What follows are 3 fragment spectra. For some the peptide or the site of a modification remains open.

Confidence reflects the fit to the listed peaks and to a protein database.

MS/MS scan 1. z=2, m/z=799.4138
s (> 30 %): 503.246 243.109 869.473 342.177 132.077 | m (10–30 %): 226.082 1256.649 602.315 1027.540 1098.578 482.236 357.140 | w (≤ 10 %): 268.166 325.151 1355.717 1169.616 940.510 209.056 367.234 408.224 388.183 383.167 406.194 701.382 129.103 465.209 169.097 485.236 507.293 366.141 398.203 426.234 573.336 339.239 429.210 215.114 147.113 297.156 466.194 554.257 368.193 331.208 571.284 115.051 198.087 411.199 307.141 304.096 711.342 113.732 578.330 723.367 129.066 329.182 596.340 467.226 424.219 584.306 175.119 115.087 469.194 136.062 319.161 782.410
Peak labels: y1-H2O 129.10; y1 147.11; AP internal 169.10; a2 215.11; b2-NH3 226.08; b2 243.11; PAV internal 268.17; y3 319.16; b3-NH3 325.15; VSAA internal 329.18; b3 342.18; PSGD internal 357.14; PAVV internal 367.23; y4-H2O 388.18; y4 406.19; b4-H2O 411.20; y9-H2O^2+ 426.23; b4 429.21; b5-H2O 482.24; y5-H2O 485.24; y5 503.25; b6-NH3 554.26; b6 571.28; y6-H2O 584.31; y6 602.32; y7 701.38; b8-H2O 711.34; y9 869.47; y10 940.51; y11 1027.54; y12 1098.58; y13 1169.62; y14 1256.65; y15 1355.72
Putative peptide: NQVSAASAPAVVPSGDK (prob. 0.75); or something else (prob. 0.25)

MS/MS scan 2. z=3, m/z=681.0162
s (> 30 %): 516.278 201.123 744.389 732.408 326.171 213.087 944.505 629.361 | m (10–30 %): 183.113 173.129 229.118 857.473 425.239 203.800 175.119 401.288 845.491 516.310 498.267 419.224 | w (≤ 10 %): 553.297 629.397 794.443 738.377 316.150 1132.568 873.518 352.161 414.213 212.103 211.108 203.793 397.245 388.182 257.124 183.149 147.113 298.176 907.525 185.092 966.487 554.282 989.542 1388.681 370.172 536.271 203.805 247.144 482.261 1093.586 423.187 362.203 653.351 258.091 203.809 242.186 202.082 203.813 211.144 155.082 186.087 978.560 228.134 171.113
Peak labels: y1 147.11; PG internal 155.08; LP-CO internal 183.15; QG internal 186.09; a2 201.12; b2-H2O 211.11; LP internal 211.14; PGG internal 212.10; VGA internal 228.13; b2 229.12; GAQ internal 257.12; a3 298.18; SID internal 316.15; b3 326.17; y4 362.20; PGGGT internal 370.17; y5 419.22; VPEV internal 425.24; PEVVG internal 482.26; y6-H2O 498.27; y6 516.28; b5-H2O 536.27; PEVVGA internal 553.30; b5 554.28; y7 629.36; b6 653.35; y8 744.39; y9 857.47; y10 944.51; b10 966.49; y12 1132.57; y15 1388.68
Putative peptide: EVPEVVGAQGMSIDLPGGGTK (prob. 0.75); or something else (prob. 0.25)

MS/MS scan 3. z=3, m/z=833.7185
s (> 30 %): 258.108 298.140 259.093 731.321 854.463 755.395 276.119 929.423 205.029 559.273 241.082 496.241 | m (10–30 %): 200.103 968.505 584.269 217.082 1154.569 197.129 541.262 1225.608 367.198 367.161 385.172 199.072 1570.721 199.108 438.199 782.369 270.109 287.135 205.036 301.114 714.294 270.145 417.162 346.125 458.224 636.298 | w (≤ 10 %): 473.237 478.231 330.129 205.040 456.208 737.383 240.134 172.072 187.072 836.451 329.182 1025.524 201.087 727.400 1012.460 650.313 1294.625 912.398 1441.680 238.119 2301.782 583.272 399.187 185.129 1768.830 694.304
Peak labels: NG internal 172.07; GE internal 187.07; PV internal 197.13; SE-H2O internal 199.07; TP internal 199.11; AQ internal 200.10; EA internal 201.09; SE internal 217.08; b2-H2O 240.13; y2-H2O 258.11; y2-NH3 259.09; TPA internal 270.15; y2 276.12; SAQ internal 287.14; PAE internal 298.14; NGE internal 301.11; b3 329.18; y3-NH3 330.13; SEE internal 346.13; PTPA internal 367.20; PAES internal 385.17; AETP internal 399.19; y4-NH3 417.16; PAESA internal 456.21; b4 458.22; PTPAE internal 496.24; b5-H2O 541.26; b5 559.27; PTPAES internal 583.27; PAESAQ internal 584.27; y7-NH3 714.29; a7 727.40; y7 731.32; b7-H2O 737.38; b7 755.40; b8-H2O 836.45; b8 854.46; y9-NH3 912.40; y9 929.42; b9 968.51; b10 1025.52; b11 1154.57; b12 1225.61; b13-H2O 1294.63; b14 1441.68; b15 1570.72; b17 1768.83
Putative peptide: KEAETPVVNGEASEEPTPAESAQE (prob. 0.75); or something else (prob. 0.25)

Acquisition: Cleavage enzyme: trypsin. Which instrument? Q Exactive.